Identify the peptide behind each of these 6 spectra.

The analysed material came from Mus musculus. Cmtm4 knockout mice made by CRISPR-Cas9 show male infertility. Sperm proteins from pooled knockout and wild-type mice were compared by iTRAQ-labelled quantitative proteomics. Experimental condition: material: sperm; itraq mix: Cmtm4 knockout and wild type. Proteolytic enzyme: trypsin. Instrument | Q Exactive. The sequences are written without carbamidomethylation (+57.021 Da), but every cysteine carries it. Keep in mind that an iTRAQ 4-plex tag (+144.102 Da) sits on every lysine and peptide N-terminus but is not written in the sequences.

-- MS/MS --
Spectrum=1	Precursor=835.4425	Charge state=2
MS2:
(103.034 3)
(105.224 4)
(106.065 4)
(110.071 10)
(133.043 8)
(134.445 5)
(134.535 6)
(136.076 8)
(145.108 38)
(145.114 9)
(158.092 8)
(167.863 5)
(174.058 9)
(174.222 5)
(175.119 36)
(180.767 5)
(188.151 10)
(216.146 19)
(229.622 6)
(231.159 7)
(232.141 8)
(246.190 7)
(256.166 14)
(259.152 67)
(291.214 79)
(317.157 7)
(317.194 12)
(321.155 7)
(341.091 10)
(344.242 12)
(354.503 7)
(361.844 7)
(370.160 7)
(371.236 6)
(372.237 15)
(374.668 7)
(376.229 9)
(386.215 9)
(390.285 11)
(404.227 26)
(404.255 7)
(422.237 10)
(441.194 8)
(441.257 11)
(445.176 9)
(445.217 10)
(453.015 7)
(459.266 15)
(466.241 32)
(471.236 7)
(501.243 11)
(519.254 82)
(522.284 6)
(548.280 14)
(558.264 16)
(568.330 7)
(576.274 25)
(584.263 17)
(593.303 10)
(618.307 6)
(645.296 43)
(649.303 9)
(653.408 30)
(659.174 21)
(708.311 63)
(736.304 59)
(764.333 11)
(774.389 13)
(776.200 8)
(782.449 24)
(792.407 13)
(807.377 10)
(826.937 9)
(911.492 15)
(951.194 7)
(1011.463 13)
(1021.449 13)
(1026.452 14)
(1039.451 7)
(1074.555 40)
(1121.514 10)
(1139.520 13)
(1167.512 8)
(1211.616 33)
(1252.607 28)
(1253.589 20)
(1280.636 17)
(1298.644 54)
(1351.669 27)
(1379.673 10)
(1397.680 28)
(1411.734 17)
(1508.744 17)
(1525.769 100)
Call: NISHYEEQLVK with a sodium ion in place of a proton (+21.982 Da); the site is not settled (high)
Source protein: cAMP-dependent protein kinase type II-alpha regulatory subunit (Prkar2a, P12367)
Protein positions: 378-388
Protein's organism: Mus musculus
Neutral mass: 1668.870 Da
Peak annotations: 291.21 y(1)+, 390.29 y(2)+, 782.45 y(5)+, 911.49 y(6)+, 1074.56 y(7)+, 1211.62 y(8)+, 1298.64 y(9)+, 1411.73 y(10)+, 259.15 b(1)+, 372.24 b(2)+, 459.27 b(3)+, 1039.45 b(7)+, 1167.51 b(8)+, 584.26 b(8)++, 1379.67 b(10)+, 1280.64 y(9)-H2O+, 441.26 b(3)-H2O+, 1021.45 b(7)-H2O+, 231.16 a(1)+, 344.24 a(2)+, 1011.46 a(7)+, 1139.52 a(8)+, 1351.67 a(10)+, 826.94 p-NH3++, 501.24 int. ISHY, 110.07 imm(H), 136.08 imm(Y), 145.11 tag ion

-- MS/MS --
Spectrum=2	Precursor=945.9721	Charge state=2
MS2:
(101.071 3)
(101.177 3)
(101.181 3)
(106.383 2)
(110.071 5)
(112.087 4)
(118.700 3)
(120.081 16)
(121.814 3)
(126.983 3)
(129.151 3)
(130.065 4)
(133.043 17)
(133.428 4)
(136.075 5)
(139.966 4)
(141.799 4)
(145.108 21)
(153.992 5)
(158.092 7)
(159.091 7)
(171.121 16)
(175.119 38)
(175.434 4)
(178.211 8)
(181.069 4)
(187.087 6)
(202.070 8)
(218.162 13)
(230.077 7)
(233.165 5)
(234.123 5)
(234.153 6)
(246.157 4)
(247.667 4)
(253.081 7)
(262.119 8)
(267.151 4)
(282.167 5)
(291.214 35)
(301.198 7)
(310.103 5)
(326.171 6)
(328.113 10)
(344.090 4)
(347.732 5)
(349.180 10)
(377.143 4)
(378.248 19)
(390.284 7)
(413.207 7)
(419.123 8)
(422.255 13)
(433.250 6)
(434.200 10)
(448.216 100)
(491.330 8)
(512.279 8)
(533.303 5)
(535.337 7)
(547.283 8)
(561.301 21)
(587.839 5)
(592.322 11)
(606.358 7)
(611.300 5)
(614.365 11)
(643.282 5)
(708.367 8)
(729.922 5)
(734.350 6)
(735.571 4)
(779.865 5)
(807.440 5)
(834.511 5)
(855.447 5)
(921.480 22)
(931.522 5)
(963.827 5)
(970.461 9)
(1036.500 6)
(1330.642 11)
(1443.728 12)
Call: TSDIFFDNFIISGDR (very high)
Calculated mass: 1889.9281 Da
Mass error: +0.8 ppm
Cleavages seen: 10 of 14
Source protein: Calnexin (Canx, P35564)
Protein positions: 431-445
Protein's organism: Mus musculus
Neutral mass: 1889.930 Da
Termini: one end was not made by the enzyme
Peak annotations: 175.12 y(1)+, 434.20 y(4)+, 547.28 y(5)+, 807.44 y(7)+, 921.48 y(8)+, 1036.50 y(9)+, 1330.64 y(11)+, 1443.73 y(12)+, 246.16 b(1)+, 448.22 b(3)+, 561.30 b(4)+, 708.37 b(5)+, 970.46 b(7)+, 158.09 y(1)-NH3+, 218.16 a(1)+, 533.30 a(4)+, 230.08 int. DN, 234.12 int. NF-CO, 262.12 int. NF, 377.14 int. FDN, 112.09 imm(R-NH3), 120.08 imm(F), 145.11 tag ion

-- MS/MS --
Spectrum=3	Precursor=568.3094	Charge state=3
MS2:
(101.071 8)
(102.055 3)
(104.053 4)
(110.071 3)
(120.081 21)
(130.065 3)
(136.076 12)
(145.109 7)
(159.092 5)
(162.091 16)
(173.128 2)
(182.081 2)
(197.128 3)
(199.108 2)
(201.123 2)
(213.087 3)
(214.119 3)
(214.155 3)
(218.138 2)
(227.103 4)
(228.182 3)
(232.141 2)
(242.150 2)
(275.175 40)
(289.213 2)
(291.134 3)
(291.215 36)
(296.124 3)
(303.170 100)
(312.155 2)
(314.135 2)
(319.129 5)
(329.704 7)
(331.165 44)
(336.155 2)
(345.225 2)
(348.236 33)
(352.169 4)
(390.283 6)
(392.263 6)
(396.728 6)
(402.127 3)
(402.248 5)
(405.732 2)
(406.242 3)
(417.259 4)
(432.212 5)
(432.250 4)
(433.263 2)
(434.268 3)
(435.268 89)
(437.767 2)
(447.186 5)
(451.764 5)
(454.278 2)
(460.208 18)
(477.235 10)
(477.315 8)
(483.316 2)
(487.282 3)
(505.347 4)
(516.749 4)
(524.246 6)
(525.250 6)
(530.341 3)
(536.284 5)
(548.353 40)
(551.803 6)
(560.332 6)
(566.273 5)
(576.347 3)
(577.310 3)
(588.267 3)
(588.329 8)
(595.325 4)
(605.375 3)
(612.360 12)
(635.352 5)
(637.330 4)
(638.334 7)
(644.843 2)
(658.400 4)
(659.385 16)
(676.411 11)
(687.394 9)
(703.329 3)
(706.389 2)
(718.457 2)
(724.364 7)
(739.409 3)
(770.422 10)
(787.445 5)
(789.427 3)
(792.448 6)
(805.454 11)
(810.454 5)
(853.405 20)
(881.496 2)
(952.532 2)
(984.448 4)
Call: LSSYEEMLQSVK with an M+1 precursor (high)
Calculated mass: 1700.8899 Da
Cleavages seen: 9 of 11
Source protein: Exocyst complex component 1 (Exoc1, Q8R3S6)
Protein positions: 235-246
Protein's organism: Mus musculus
Neutral mass: 1701.906 Da (M+1 peak)
Peak annotations: 291.22 y(1)+, 390.28 y(2)+, 477.32 y(3)+, 605.38 y(4)+, 718.46 y(5)+, 345.23 b(2)+, 595.33 b(4)+, 724.36 b(5)+, 853.41 b(6)+, 984.45 b(7)+, 577.31 b(4)-H2O+, 101.07 imm(Q), 102.06 imm(E), 104.05 imm(M), 136.08 imm(Y), 145.11 tag ion

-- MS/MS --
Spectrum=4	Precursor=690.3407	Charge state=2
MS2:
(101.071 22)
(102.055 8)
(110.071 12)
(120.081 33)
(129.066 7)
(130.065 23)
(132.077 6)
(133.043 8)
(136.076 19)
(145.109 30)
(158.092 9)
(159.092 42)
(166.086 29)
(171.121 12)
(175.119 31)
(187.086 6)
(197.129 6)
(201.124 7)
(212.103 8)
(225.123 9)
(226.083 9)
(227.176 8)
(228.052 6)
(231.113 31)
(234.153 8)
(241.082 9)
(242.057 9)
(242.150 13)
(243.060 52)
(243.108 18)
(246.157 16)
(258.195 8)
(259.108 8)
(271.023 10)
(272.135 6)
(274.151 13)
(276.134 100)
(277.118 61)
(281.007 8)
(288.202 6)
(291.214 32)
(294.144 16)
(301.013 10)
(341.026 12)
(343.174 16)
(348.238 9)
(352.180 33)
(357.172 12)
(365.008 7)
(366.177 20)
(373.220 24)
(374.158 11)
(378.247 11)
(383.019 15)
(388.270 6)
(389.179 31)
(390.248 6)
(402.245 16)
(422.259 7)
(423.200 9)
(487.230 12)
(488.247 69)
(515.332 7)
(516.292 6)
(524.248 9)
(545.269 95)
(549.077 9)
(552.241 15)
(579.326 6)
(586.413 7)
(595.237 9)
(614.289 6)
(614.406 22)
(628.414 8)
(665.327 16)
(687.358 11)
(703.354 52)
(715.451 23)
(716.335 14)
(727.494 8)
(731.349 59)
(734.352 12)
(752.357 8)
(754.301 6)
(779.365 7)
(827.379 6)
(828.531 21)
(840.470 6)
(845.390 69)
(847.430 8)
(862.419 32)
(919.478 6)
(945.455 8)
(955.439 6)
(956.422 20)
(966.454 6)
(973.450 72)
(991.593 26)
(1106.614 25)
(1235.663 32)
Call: LDDGWNQIQF (very high)
Calculated mass: 1378.6639 Da
Mass error: +2.1 ppm
Cleavages seen: 9 of 9
Source protein: Cilia- and flagella-associated protein 20 (Cfap20, Q8BTU1)
Protein positions: 125-134
Protein's organism: Mus musculus
Neutral mass: 1378.667 Da
Termini: one end was not made by the enzyme
Peak annotations: 166.09 y(1)+, 294.14 y(2)+, 258.20 b(1)+, 373.22 b(2)+, 488.25 b(3)+, 545.27 b(4)+, 731.35 b(5)+, 845.39 b(6)+, 973.45 b(7)+, 276.13 y(2)-H2O+, 277.12 y(2)-NH3+, 827.38 b(6)-H2O+, 955.44 b(7)-H2O+, 956.42 b(7)-NH3+, 703.35 a(5)+, 945.46 a(7)+, 101.07 imm(Q), 120.08 imm(F), 159.09 imm(W), 145.11 tag ion

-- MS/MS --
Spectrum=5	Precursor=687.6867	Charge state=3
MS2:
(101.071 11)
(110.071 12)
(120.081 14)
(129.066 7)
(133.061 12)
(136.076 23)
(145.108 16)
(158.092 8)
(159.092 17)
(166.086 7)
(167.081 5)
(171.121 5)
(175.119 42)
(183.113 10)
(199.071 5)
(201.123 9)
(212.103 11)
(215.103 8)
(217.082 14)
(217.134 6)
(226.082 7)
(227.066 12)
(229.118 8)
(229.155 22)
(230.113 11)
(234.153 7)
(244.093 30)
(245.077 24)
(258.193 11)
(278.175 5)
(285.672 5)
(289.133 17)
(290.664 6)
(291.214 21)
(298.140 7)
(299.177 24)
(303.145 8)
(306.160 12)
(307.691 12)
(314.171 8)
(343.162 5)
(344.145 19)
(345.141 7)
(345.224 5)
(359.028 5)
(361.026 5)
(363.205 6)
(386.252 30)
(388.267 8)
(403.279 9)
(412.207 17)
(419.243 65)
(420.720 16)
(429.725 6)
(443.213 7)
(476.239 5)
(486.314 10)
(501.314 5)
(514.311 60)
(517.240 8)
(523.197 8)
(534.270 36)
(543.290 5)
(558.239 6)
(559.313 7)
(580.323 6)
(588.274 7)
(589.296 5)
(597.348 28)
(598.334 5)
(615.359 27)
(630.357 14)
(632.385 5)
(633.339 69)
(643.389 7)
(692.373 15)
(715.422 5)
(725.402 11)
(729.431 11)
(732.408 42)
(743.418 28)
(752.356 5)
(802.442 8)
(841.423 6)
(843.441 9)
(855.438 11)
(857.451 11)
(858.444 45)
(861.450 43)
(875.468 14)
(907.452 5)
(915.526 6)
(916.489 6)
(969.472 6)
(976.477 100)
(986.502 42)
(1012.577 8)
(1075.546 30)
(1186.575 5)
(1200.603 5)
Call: LQQTQN[Deamidated]QVDEVVDIMR (very high)
Calculated mass: 2060.0330 Da
Mass error: +2.6 ppm
Cleavages seen: 15 of 15
Source protein: Vesicle-associated membrane protein 3 (Vamp3, P63024)
Protein positions: 19-34
Protein's organism: Mus musculus
Neutral mass: 2060.038 Da
Peak annotations: 175.12 y(1)+, 306.16 y(2)+, 419.24 y(3)+, 534.27 y(4)+, 633.34 y(5)+, 732.41 y(6)+, 861.45 y(7)+, 976.48 y(8)+, 1075.55 y(9)+, 258.19 b(1)+, 386.25 b(2)+, 514.31 b(3)+, 615.36 b(4)+, 743.42 b(5)+, 858.44 b(6)+, 986.50 b(7)+, 1200.60 b(9)+, 158.09 y(1)-NH3+, 289.13 y(2)-NH3+, 517.24 y(4)-NH3+, 843.44 y(7)-H2O+, 1186.58 y(10)-NH3+, 597.35 b(4)-H2O+, 598.33 b(4)-NH3+, 725.40 b(5)-H2O+, 841.42 b(6)-NH3+, 969.47 b(7)-NH3+, 486.31 a(3)+, 715.42 a(5)+, 201.12 int. EV-CO, 212.10 int. QT-H2O, 215.10 int. VD, 217.08 int. DE-CO, 227.07 int. DE-H2O, 229.12 int. EV, 230.11 int. QT, 244.09 int. QN[Deamidated], 245.08 int. DE, 314.17 int. VVD, 343.16 int. N[Deamidated]QV, 344.15 int. VDE, 345.14 int. TQN[Deamidated], 443.21 int. VDEV, 101.07 imm(Q), 145.11 tag ion

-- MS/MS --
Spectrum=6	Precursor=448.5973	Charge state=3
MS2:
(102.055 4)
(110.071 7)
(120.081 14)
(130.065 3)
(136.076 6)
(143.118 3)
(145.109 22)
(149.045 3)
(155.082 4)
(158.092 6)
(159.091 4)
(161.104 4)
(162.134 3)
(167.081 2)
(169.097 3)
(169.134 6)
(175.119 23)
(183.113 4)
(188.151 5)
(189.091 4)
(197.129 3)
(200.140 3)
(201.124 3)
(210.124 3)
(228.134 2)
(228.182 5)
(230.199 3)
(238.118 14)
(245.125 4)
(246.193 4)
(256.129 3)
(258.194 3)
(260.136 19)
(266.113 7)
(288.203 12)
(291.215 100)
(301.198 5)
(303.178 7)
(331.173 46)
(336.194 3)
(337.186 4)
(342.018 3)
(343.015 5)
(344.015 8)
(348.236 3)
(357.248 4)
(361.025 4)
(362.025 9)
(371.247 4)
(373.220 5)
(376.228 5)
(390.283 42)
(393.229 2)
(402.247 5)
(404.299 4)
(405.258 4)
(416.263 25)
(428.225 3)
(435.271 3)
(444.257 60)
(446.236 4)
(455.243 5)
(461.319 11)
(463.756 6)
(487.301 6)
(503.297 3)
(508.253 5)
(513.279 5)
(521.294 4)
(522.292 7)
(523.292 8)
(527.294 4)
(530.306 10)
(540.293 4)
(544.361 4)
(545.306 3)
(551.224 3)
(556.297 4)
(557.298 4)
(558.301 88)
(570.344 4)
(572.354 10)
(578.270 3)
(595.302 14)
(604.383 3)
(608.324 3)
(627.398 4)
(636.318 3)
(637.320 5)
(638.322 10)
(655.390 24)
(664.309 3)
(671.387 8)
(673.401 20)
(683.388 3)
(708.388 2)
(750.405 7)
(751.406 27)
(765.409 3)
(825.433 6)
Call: DALNIET[Dehydrated]AVK (high); DALNIE[Dehydrated]TAVK (very low)
Calculated mass: 1342.7700 Da
Mass error: +0.1 ppm
Cleavages seen: 9 of 9
Source protein: Annexin A2 (Anxa2, P07356)
Protein positions: 38-47
Protein's organism: Mus musculus
Neutral mass: 1342.770 Da
Peak annotations for the leading candidate: 291.22 y(1)+, 390.28 y(2)+, 461.32 y(3)+, 544.36 y(4)+, 673.40 y(5)+, 260.14 b(1)+, 331.17 b(2)+, 444.26 b(3)+, 558.30 b(4)+, 671.39 b(5)+, 655.39 y(5)-H2O+, 540.29 b(4)-H2O+, 303.18 a(2)+, 416.26 a(3)+, 530.31 a(4)+, 155.08 int. T[Dehydrated]A, 200.14 int. LN-CO, 228.13 int. LN, 102.06 imm(E), 145.11 tag ion